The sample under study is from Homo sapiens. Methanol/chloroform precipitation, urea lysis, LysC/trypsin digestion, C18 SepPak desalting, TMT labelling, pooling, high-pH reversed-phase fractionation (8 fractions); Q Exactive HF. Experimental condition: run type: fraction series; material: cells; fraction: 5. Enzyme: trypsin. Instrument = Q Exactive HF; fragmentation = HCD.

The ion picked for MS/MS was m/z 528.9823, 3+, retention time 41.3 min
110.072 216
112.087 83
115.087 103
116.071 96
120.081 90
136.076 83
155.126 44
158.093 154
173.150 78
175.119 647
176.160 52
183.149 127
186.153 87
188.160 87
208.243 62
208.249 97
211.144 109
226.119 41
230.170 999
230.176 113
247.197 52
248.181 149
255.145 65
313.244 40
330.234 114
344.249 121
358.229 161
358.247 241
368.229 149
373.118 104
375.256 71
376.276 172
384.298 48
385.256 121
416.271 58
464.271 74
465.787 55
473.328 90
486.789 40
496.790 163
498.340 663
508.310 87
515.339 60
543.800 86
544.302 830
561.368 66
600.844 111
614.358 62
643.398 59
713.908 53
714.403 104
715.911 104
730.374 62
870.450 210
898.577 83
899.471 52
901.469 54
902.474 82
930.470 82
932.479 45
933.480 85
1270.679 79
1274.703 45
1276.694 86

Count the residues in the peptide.
The peptide has 9 residues.

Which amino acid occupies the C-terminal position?
The residue is arginine (R).

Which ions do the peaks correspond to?
y1: 175.119
y3: 385.256
y4: 498.340
y7: 870.450
y8++: 614.358
b1: 358.229
b2++: 358.247
b4++: 486.789
b5++: 544.302
b6++: 600.844
y1-NH3: 158.093
y3-NH3: 368.229
a1: 330.234
LP-CO internal: 183.149
LP internal: 211.144
PC[Carbamidomethyl]D internal: 373.118
K[TMT6plex]PC[Carbamidomethyl]D internal: 730.374
R-NH3 immonium: 112.087
cleaved tag: 230.170

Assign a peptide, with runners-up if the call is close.
[TMT6plex]-QK[TMT6plex]PC[Carbamidomethyl]DLPLR [99%]

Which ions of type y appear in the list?
y1, y3, y4, y7 and y8.

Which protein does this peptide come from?
Insulin-like growth factor 2 mRNA-binding protein 3 (IGF2BP3, O00425), residues 191 to 199.

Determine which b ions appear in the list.
b1, b2, b4, b5 and b6.

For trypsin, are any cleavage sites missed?
No.